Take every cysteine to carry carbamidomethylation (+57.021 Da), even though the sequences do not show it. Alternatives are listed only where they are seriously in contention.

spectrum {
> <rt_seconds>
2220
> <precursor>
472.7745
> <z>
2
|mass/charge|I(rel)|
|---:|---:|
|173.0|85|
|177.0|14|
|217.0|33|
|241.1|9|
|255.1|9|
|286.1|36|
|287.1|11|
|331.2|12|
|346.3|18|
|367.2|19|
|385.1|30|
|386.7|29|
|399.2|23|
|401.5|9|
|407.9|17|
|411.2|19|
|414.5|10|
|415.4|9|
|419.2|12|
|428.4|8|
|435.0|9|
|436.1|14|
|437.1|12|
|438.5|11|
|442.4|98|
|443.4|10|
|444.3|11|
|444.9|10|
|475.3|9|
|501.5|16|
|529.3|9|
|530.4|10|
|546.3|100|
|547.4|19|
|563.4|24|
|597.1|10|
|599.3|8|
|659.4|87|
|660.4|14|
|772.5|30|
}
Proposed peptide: GLDTLVAQK
Est. probability: 0.90
Mods: none; Precursor mass error: +0.6 ppm; Bonds covered: 3 of 8
Labelled peaks: 346.3 (y3) | 659.4 (y6) | 444.3 (y8 2+) | 286.1 (b3) | 599.3 (b6) | 660.4 (y6 isotope)

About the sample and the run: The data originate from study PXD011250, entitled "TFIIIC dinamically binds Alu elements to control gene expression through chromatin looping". Species of origin: Homo sapiens. Sample details: extract: chromatin immunoprecipitation, on-bead tryptic digest. Digestion: trypsin. Tandem mass spectra were obtained on LTQ Orbitrap Velos by means of CID fragmentation. Expect fragment mass errors of up to 0.5 m/z.